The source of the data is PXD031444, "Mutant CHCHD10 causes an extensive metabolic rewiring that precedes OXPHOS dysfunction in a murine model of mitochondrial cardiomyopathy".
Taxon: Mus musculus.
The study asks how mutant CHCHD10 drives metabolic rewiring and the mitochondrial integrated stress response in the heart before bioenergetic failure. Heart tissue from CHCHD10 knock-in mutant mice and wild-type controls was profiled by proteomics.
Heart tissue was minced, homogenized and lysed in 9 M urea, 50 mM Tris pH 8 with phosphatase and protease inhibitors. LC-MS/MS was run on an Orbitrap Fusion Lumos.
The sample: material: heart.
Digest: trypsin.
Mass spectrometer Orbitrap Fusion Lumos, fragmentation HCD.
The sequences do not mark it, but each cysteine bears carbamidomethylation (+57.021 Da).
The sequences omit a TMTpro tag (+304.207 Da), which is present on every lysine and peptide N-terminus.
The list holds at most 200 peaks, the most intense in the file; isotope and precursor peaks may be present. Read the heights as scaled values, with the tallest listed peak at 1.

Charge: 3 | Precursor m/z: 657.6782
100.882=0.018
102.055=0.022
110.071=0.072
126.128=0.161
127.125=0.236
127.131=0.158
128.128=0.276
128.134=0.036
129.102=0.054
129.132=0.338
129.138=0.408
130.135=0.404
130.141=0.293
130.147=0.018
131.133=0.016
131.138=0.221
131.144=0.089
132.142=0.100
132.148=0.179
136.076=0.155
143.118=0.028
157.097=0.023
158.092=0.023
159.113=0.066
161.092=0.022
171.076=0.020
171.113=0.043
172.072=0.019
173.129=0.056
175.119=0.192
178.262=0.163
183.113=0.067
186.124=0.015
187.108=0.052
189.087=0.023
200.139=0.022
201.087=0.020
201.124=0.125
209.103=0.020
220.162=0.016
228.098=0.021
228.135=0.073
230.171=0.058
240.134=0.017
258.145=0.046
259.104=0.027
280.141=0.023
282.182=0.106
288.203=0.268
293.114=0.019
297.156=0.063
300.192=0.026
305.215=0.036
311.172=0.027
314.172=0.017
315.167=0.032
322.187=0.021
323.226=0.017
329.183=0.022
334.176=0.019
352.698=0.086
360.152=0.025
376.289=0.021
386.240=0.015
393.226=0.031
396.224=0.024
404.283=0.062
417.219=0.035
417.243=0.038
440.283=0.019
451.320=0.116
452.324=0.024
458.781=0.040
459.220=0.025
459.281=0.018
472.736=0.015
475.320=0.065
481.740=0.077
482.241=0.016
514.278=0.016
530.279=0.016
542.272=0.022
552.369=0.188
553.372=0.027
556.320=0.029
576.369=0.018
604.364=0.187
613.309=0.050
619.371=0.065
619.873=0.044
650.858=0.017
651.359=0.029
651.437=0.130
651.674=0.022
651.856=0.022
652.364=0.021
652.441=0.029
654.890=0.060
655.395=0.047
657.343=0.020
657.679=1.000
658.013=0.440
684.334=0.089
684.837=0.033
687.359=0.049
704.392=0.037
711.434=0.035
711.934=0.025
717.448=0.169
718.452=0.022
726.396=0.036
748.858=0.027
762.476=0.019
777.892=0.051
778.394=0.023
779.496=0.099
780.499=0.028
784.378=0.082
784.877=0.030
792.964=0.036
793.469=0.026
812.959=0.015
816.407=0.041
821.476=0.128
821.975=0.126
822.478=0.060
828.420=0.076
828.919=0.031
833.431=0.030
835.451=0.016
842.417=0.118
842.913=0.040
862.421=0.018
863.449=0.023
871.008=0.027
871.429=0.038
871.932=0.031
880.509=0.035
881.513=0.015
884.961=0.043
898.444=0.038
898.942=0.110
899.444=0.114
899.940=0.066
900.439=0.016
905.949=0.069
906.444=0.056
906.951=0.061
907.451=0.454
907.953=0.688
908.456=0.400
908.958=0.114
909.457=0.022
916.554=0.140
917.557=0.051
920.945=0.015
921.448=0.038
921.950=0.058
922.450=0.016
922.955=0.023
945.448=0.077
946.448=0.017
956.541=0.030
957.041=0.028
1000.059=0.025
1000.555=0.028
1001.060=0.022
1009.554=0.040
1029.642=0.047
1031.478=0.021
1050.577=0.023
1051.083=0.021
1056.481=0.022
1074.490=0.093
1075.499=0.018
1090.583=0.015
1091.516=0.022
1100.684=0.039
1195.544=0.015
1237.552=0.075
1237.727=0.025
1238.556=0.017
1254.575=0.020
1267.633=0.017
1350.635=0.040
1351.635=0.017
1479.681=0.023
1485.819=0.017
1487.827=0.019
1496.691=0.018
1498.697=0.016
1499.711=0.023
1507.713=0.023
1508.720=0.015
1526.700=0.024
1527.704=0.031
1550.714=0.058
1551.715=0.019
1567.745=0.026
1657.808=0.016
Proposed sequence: VAELYEEEMRELR, firm
PTMs: only the fixed ones | Theoretical neutral mass: 1970.0104 Da | Precursor error: +1.2 ppm | Matched intensity: 52% | Bonds covered: 11 of 12 | Protein match: Desmin (Des, P31001) | Protein positions: 150-162 | Taxon: Mus musculus | Precursor neutral mass: 1970.013 Da
Annotation:
102.055: imm(E)
126.128: reporter
127.125: reporter
127.131: reporter
128.128: reporter
128.134: reporter
129.132: reporter
129.138: reporter
130.135: reporter
130.141: reporter
130.147: reporter
131.133: reporter
131.138: reporter
131.144: reporter
132.142: reporter
132.148: reporter
136.076: imm(Y)
158.092: y1-17
175.119: y1
288.203: y2
305.215: tag ion
314.172: internal-AEL
352.698: y5^2
376.289: a1
404.283: b1
417.219: y6^2
417.243: y3
472.736: y7-18^2
475.320: b2
481.740: y7^2
482.241: y7^2+i
530.279: internal-MREL
556.320: y4-17
576.369: a3
604.364: b3
651.674: p-18^3
657.679: p^3
658.013: p^3+i
684.334: y10^2
684.837: y10^2+i
687.359: y5-17
704.392: y5
717.448: b4
718.452: b4+i
748.858: y11^2
777.892: b10^2
778.394: b10^2+i
784.378: y12^2
784.877: y12^2+i
816.407: y6-17
833.431: y6
842.417: b11^2
842.913: b11^2+i
880.509: b5
881.513: b5+i
945.448: y7-17
946.448: y7-17+i
1009.554: b6
1074.490: y8-17
1075.499: y8-17+i
1091.516: y8
1237.552: y9-17
1238.556: y9-17+i
1254.575: y9
1267.633: b8
1350.635: y10-17
1351.635: y10-17+i
1479.681: y11-17
1550.714: y12-17
1551.715: y12-17+i
1567.745: y12